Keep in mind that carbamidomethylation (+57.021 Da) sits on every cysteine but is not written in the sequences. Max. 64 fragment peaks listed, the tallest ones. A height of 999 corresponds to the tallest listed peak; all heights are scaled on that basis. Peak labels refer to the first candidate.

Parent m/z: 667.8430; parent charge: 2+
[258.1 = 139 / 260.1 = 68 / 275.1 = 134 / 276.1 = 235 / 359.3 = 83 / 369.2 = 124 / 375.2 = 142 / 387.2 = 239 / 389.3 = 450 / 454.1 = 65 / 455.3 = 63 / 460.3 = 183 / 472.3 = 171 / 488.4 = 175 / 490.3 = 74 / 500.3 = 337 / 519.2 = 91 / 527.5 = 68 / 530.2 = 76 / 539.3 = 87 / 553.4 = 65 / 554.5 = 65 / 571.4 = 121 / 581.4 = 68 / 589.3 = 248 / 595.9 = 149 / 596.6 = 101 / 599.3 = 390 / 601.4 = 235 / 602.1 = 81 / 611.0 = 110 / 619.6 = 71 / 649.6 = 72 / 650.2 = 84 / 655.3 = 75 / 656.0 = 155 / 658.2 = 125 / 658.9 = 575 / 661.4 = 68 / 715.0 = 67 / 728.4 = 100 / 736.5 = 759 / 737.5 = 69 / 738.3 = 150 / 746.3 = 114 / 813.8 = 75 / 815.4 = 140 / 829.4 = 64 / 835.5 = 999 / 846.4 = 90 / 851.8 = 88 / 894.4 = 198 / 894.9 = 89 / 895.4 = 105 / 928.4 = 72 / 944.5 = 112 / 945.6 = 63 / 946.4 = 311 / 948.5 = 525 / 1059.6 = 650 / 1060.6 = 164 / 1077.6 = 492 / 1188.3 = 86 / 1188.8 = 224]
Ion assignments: 276.1 = y2, 389.3 = y3, 460.3 = y4, 589.3 = y5, 736.5 = y6, 835.5 = y7, 948.5 = y8, 1077.6 = y9, 539.3 = y9^2, 595.9 = y10^2, 258.1 = b3, 387.2 = b4, 500.3 = b5, 599.3 = b6, 746.3 = b7, 946.4 = b9, 1059.6 = b10, 369.2 = b4-H2O, 581.4 = b6-H2O, 728.4 = b7-H2O, 928.4 = b9-H2O, 359.3 = a4, 472.3 = a5, 571.4 = a6 or y5-H2O, 658.9 = precursor-H2O^2, 737.5 = y6 M+1, 1060.6 = b10 M+1
First choice: SGIELVM(ox)EAIEK, almost certain
Formula: C57H99N13O21S; Calculated mass: 1333.6799 Da; Explained intensity: 67%; Backbone bonds with an ion: 9 of 11; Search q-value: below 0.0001; From protein: phosphopyruvate hydratase (AB1Y20_018070, A0AB34JN10); Residues whose order the peaks leave open: S1-G2, E11-K12

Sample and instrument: Sampled organism(s): Prymnesium parvum. Recorded for this sample: strain: 12B1; material: lyophilized cell pellet; extract: tryptic peptides (urea/SDS lysate). Proteolytic enzyme: trypsin. These are CID spectra acquired on Orbitrap Fusion. Expect fragment mass errors of up to 0.5 m/z.